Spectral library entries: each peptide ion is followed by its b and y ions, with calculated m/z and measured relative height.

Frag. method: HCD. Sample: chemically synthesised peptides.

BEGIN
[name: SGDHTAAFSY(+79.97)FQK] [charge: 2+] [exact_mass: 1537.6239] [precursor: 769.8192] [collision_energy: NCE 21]
mz, relative abundance, ion
147.113, 310, y1
397.147, 340, b4
422.240, 70, y3
498.194, 380, b5
569.231, 430, b6
640.269, 999, b7
696.766, 80, b12^2+
697.792, 260, y11^2+
752.302, 719, y5
787.337, 300, b8
899.370, 460, y6
970.407, 420, y7
1041.444, 480, y8
1117.399, 90, b10
1142.492, 400, y9
1264.467, 100, b11
1392.526, 210, b12
END

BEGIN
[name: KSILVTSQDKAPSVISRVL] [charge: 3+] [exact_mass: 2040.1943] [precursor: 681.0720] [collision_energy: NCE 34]
mz, relative abundance, ion
132.102, 20, y1
216.134, 80, b2
231.170, 10, y2
329.218, 100, b3
387.271, 20, y3
435.774, 210, y8^2+
442.302, 90, b4
471.293, 10, y9^2+
474.303, 130, y4
535.340, 20, y10^2+
541.371, 140, b5
586.338, 70, b11^2+
587.388, 200, y5
642.419, 50, b6
686.456, 120, y6
700.399, 50, y13^2+
729.451, 20, b7
750.923, 90, y14^2+
773.488, 240, y7
800.457, 100, y15^2+
856.999, 80, y16^2+
857.509, 110, b8
870.541, 999, y8
913.541, 40, y17^2+
941.578, 270, y9
957.057, 60, y18^2+
972.536, 90, b9
1069.673, 60, y10
1100.631, 20, b10
1171.668, 20, b11
1184.700, 30, y11
1399.790, 10, y13
END

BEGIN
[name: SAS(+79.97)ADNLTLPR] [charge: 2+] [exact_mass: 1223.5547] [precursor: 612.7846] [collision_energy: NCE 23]
mz, relative abundance, ion
159.076, 150, b2
175.119, 80, y1
272.172, 999, y2
326.075, 60, b3
385.256, 440, y3
486.303, 619, y4
512.139, 70, b5
533.750, 50, y9^2+
599.388, 240, y5
626.182, 60, b6
713.430, 250, y6
739.266, 130, b7
828.457, 340, y7
840.313, 50, b8
899.495, 170, y8
953.398, 70, b9
1066.493, 200, y9
END

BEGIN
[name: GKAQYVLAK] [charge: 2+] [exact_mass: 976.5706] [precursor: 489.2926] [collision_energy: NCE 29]
mz, relative abundance, ion
147.113, 410, y1
186.124, 400, b2
218.150, 250, y2
257.161, 80, b3
331.234, 140, y3
430.302, 30, y4
460.782, 130, y8^2+
593.366, 210, y5
647.351, 40, b6
721.424, 240, y6
760.435, 40, b7
792.461, 999, y7
831.472, 70, b8
END

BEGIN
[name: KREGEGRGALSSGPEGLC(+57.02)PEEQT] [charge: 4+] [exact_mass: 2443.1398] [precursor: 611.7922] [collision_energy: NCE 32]
mz, relative abundance, ion
120.066, 320, y1
248.124, 90, y2
377.167, 30, y3
414.246, 10, b3
429.225, 40, b13^3+
461.576, 40, b14^3+
471.249, 20, b9^2+
504.590, 110, b15^3+
523.597, 260, b16^3+
527.791, 60, b10^2+
561.292, 100, b17^3+
571.307, 60, b11^2+
600.310, 40, b5
603.262, 230, y5
614.636, 60, b18^3+
614.823, 80, b12^2+
643.334, 999, b13^2+
690.001, 20, b20^3+
691.860, 10, b14^2+
733.015, 20, b21^3+
756.382, 290, b15^2+
763.293, 90, y6
784.892, 909, b16^2+
841.434, 519, b17^2+
921.450, 110, b18^2+
1034.497, 30, b20^2+
1099.019, 20, b21^2+
END

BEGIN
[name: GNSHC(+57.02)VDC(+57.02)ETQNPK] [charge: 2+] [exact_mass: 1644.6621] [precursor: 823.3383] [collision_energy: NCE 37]
mz, relative abundance, ion
147.113, 290, y1
172.072, 100, b2
244.166, 999, y2
358.208, 250, y3
396.163, 280, b4
486.267, 40, y4
556.193, 270, b5
580.708, 30, b10^2+
587.315, 110, y5
655.262, 150, b6
694.290, 110, y11^2+
716.357, 30, y6
770.289, 230, b7
876.388, 150, y7
930.319, 80, b8
991.415, 180, y8
1059.362, 110, b9
1090.483, 180, y9
1160.410, 80, b10
1250.514, 210, y10
1288.468, 40, b11
1402.511, 30, b12
END